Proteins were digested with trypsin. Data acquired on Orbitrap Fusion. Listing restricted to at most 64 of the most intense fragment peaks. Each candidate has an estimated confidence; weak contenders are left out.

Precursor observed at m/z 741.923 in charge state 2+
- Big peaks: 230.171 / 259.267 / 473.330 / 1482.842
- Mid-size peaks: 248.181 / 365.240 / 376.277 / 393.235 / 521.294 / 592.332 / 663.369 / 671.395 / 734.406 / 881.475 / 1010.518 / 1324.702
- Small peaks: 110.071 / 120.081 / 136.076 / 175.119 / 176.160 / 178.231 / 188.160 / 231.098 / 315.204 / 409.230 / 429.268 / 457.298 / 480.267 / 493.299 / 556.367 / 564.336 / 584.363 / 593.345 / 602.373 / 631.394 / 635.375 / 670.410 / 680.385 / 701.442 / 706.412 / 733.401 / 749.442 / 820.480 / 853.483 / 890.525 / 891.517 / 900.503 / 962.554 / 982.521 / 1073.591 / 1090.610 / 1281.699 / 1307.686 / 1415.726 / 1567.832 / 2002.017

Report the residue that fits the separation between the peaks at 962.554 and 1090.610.
The peaks are 128.056 apart, matching glutamine (Q) with residue mass 128.059.

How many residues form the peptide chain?
It contains 9 residues.

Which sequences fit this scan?
(+229.16)-YQAAAFEPK(+229.16) (0.99)

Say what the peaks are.
whole tag = 230.171 | y2 = 473.330 | precursor = 1482.842 | b5 = 734.406 | b4 = 663.369 | b2 = 521.294 | b7 = 1010.518 | b3 = 592.332 | b1 = 393.235 | b6 = 881.475 | y1 = 376.277 | a1 = 365.240 | imm(F) = 120.081 | y3 = 602.373 | a3 = 564.336 | y6 = 891.517 | y4 = 749.442 | a6 = 853.483 | y7 = 962.554 | a2 = 493.299 | y5 = 820.480 | y3-H2O = 584.363 | a7 = 982.521 | a4 = 635.375 | a5 = 706.412 | imm(Y) = 136.076 | y8 = 1090.610 | y8-NH3 = 1073.591

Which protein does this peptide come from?
Uncharacterized lipoprotein YqeF (yqeF, P54451), residues 157 to 165.